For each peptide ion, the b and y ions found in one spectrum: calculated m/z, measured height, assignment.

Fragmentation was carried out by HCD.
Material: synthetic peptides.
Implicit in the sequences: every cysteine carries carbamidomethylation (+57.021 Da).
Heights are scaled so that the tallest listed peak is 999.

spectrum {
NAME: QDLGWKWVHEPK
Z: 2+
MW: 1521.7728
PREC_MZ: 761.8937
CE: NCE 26
m/z & relative abundance & assignment \\
147.113 & 129 & y1 \\
244.093 & 141 & b2 \\
244.166 & 999 & y2 \\
357.177 & 88 & b3 \\
373.208 & 82 & y3 \\
414.198 & 36 & b4 \\
510.267 & 147 & y4 \\
583.809 & 29 & y9++ \\
600.278 & 37 & b5 \\
609.336 & 86 & y5 \\
640.351 & 586 & y10++ \\
688.841 & 21 & b11++ \\
697.864 & 143 & y11++ \\
795.415 & 237 & y6 \\
923.510 & 212 & y7 \\
1013.520 & 70 & b8 \\
1109.589 & 59 & y8 \\
1150.579 & 62 & b9 \\
1166.611 & 126 & y9 \\
1279.622 & 296 & b10 \\
}

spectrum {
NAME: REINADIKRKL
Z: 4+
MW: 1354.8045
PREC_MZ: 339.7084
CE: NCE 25
m/z & relative abundance & assignment \\
132.102 & 64 & y1 \\
286.151 & 999 & b2 \\
329.242 & 532 & y5++ \\
386.756 & 337 & y6++ \\
399.235 & 327 & b3 \\
416.298 & 59 & y3 \\
422.274 & 724 & y7++ \\
479.296 & 573 & y8++ \\
513.278 & 119 & b4 \\
544.393 & 300 & y4 \\
657.477 & 136 & y5 \\
772.504 & 105 & y6 \\
}

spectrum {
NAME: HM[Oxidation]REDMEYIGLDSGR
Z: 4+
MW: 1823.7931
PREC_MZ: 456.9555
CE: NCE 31
m/z & relative abundance & assignment \\
175.119 & 309 & y1 \\
232.140 & 114 & y2 \\
319.172 & 559 & y3 \\
408.660 & 216 & b6++ \\
434.199 & 863 & y4 \\
473.181 & 999 & b7++ \\
547.283 & 170 & y5 \\
554.713 & 595 & b8++ \\
604.305 & 519 & y6 \\
639.766 & 140 & b10++ \\
945.355 & 157 & b7 \\
1108.419 & 44 & b8 \\
}

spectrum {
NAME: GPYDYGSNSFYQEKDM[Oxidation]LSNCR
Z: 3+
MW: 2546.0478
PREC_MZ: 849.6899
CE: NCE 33
m/z & relative abundance & assignment \\
155.081 & 999 & b2 \\
175.119 & 115 & y1 \\
318.145 & 267 & b3 \\
335.150 & 115 & y2 \\
433.172 & 549 & b4 \\
449.193 & 153 & y3 \\
520.237 & 47 & y8++ \\
536.225 & 395 & y4 \\
584.758 & 22 & y9++ \\
596.235 & 85 & b5 \\
648.787 & 25 & y10++ \\
649.309 & 204 & y5 \\
653.257 & 16 & b6 \\
730.319 & 101 & y11++ \\
796.344 & 189 & y6 \\
803.853 & 61 & y12++ \\
847.369 & 351 & y13++ \\
904.391 & 55 & y14++ \\
911.371 & 247 & y7 \\
947.907 & 69 & y15++ \\
976.417 & 288 & y16++ \\
1039.466 & 140 & y8 \\
1049.939 & 33 & b18++ \\
1057.949 & 105 & y17++ \\
1088.432 & 25 & b10 \\
1106.960 & 36 & b19++ \\
1115.462 & 106 & y18++ \\
1168.509 & 147 & y9 \\
1196.994 & 52 & y19++ \\
1296.567 & 91 & y10 \\
1459.630 & 90 & y11 \\
1606.699 & 36 & y12 \\
1693.731 & 19 & y13 \\
}

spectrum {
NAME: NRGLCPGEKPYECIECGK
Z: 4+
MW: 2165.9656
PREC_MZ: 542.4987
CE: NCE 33
m/z & relative abundance & assignment \\
147.113 & 144 & y1 \\
204.134 & 164 & y2 \\
221.132 & 155 & b4++ \\
271.151 & 55 & b2 \\
301.147 & 314 & b5++ \\
303.649 & 33 & y5++ \\
328.173 & 71 & b3 \\
349.674 & 32 & b6++ \\
364.165 & 388 & y3 \\
378.185 & 42 & b7++ \\
383.665 & 32 & y6++ \\
441.257 & 495 & b4 \\
493.208 & 529 & y4 \\
522.902 & 375 & y13+++ \\
578.244 & 75 & y9++ \\
601.287 & 634 & b5 \\
606.292 & 311 & y5 \\
636.811 & 77 & b11++ \\
642.292 & 163 & y10++ \\
701.333 & 133 & b12++ \\
735.324 & 244 & y12++ \\
755.362 & 76 & b7 \\
766.322 & 302 & y6 \\
781.348 & 64 & b13++ \\
783.850 & 999 & y13++ \\
884.404 & 104 & b8 \\
895.365 & 79 & y7 \\
1012.499 & 35 & b9 \\
1058.428 & 53 & y8 \\
1155.481 & 555 & y9 \\
1283.576 & 29 & y10 \\
}

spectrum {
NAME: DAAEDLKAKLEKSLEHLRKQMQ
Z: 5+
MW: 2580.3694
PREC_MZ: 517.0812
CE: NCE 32
m/z & relative abundance & assignment \\
147.076 & 741 & y1 \\
187.071 & 999 & b2 \\
258.108 & 87 & b3 \\
470.761 & 159 & y7++ \\
547.303 & 210 & y13+++ \\
590.001 & 171 & y14+++ \\
591.824 & 134 & y9++ \\
613.680 & 524 & y15+++ \\
635.340 & 469 & y10++ \\
656.379 & 594 & y16+++ \\
683.376 & 138 & b18+++ \\
694.073 & 322 & y17+++ \\
699.388 & 359 & y11++ \\
732.416 & 545 & y18+++ \\
763.909 & 194 & y12++ \\
775.430 & 260 & y19+++ \\
820.451 & 232 & y13++ \\
920.017 & 163 & y15++ \\
}

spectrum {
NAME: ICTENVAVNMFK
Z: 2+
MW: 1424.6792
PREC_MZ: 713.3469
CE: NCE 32
m/z & relative abundance & assignment \\
147.113 & 134 & y1 \\
274.122 & 572 & b2 \\
294.181 & 278 & y2 \\
375.170 & 95 & b3 \\
425.222 & 197 & y3 \\
504.212 & 44 & b4 \\
539.265 & 607 & y4 \\
618.255 & 29 & b5 \\
638.333 & 395 & y5 \\
656.805 & 43 & y11++ \\
709.370 & 999 & y6 \\
717.324 & 53 & b6 \\
788.361 & 20 & b7 \\
808.439 & 305 & y7 \\
922.482 & 472 & y8 \\
1051.524 & 326 & y9 \\
1152.572 & 941 & y10 \\
1312.602 & 141 & y11 \\
}

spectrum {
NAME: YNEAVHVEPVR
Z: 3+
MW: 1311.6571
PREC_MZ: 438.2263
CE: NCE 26
m/z & relative abundance & assignment \\
175.119 & 118 & y1 \\
186.124 & 19 & y3++ \\
274.187 & 8 & y2 \\
278.114 & 206 & b2 \\
357.664 & 19 & b6++ \\
368.709 & 735 & y6++ \\
371.240 & 315 & y3 \\
407.156 & 19 & b3 \\
418.243 & 291 & y7++ \\
453.761 & 307 & y8++ \\
471.719 & 5 & b8++ \\
478.193 & 11 & b4 \\
500.283 & 344 & y4 \\
518.283 & 665 & y9++ \\
575.304 & 999 & y10++ \\
599.351 & 472 & y5 \\
714.321 & 10 & b6 \\
736.410 & 357 & y6 \\
835.478 & 91 & y7 \\
906.516 & 58 & y8 \\
}

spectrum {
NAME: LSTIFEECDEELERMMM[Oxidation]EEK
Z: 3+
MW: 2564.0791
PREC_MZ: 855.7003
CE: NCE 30
m/z & relative abundance & assignment \\
147.113 & 73 & y1 \\
201.123 & 155 & b2 \\
276.155 & 67 & y2 \\
302.171 & 87 & b3 \\
405.198 & 19 & y3 \\
415.255 & 12 & b4 \\
552.233 & 29 & y4 \\
671.296 & 18 & y10++ \\
735.817 & 63 & y11++ \\
793.331 & 36 & y12++ \\
873.346 & 148 & y13++ \\
937.867 & 292 & y14++ \\
1002.389 & 440 & y15++ \\
1075.923 & 999 & y16++ \\
1099.458 & 32 & y8 \\
1132.465 & 168 & y17++ \\
1182.989 & 80 & y18++ \\
1212.542 & 37 & y9 \\
1226.505 & 72 & y19++ \\
}

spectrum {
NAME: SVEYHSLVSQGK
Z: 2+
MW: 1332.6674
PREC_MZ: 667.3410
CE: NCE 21
m/z & relative abundance & assignment \\
147.113 & 78 & y1 \\
187.108 & 395 & b2 \\
204.134 & 195 & y2 \\
316.150 & 420 & b3 \\
332.193 & 66 & y3 \\
419.225 & 652 & y4 \\
428.238 & 189 & y8++ \\
479.214 & 186 & b4 \\
509.769 & 422 & y9++ \\
518.293 & 254 & y5 \\
565.777 & 61 & b10++ \\
574.291 & 999 & y10++ \\
616.273 & 474 & b5 \\
631.377 & 208 & y6 \\
703.305 & 56 & b6 \\
718.409 & 784 & y7 \\
816.389 & 140 & b7 \\
855.468 & 693 & y8 \\
915.457 & 519 & b8 \\
1002.489 & 50 & b9 \\
1018.532 & 346 & y9 \\
1130.548 & 86 & b10 \\
1147.574 & 252 & y10 \\
}

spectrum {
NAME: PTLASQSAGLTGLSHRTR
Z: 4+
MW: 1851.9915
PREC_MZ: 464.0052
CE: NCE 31
m/z & relative abundance & assignment \\
175.119 & 43 & y1 \\
199.108 & 30 & b2 \\
312.192 & 32 & b3 \\
328.683 & 13 & y5++ \\
383.229 & 88 & b4 \\
385.225 & 16 & y6++ \\
413.736 & 139 & y7++ \\
464.260 & 879 & y8++ \\
470.261 & 50 & b5 \\
520.802 & 133 & y9++ \\
549.312 & 999 & y10++ \\
569.327 & 16 & y4 \\
584.831 & 296 & y11++ \\
598.320 & 67 & b6 \\
628.347 & 294 & y12++ \\
685.352 & 37 & b7 \\
813.410 & 19 & b9 \\
}